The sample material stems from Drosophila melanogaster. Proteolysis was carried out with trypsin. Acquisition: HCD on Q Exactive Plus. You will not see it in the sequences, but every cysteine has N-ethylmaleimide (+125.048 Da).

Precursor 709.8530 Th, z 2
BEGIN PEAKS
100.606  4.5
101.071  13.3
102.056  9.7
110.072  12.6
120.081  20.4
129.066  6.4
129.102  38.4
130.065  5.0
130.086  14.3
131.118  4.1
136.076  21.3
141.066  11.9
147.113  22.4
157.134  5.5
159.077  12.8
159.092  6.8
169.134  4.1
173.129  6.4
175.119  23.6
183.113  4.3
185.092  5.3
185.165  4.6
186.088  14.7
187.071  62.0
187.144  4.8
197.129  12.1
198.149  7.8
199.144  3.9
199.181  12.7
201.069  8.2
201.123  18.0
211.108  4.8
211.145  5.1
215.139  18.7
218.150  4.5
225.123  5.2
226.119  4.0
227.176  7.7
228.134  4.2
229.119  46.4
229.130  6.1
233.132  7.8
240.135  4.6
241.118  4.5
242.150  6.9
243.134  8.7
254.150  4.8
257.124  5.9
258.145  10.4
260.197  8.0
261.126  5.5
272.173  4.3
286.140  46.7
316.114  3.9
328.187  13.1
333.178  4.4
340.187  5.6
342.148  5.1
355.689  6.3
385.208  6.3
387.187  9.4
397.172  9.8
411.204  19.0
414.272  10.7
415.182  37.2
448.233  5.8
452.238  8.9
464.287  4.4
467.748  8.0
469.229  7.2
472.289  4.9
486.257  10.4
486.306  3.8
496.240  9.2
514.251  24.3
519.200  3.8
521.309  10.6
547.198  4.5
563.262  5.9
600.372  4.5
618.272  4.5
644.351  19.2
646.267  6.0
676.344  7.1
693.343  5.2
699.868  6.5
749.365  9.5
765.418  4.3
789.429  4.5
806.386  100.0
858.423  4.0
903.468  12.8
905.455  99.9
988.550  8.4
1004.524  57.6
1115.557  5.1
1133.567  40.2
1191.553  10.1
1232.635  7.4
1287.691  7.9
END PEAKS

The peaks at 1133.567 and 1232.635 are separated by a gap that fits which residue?
The step is 99.068; valine (V) has residue mass 99.068 and matches it.

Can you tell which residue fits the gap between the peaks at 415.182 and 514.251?
The observed gap, 99.069, agrees with the residue mass of valine (V), 99.068.

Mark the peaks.
147.113: y1
260.197: y2
464.287: y4
521.309: y5
749.365: y6
806.386: y7
905.455: y8
1004.524: y9
1133.567: y10
1232.635: y11
187.071: b2
286.140: b3
415.182: b4
514.251: b5
129.102: y1-18
130.086: y1-17
1115.557: y10-18
397.172: b4-18
496.240: b5-18
159.077: a2
258.145: a3
387.187: a4
486.257: a5
199.144: int VV
201.123: int EV-28
211.108: int EV-18
229.119: int EV
328.187: int VEV
385.208: int EVVG
102.056: imm E
120.081: imm F

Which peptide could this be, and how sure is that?
GEVEVVGCGGFIK (firm, 99%)

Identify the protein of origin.
FI04003p (CG1371-RA, B9EQR0), residues 23 to 35; the same sequence is also encoded elsewhere (other genes: 2).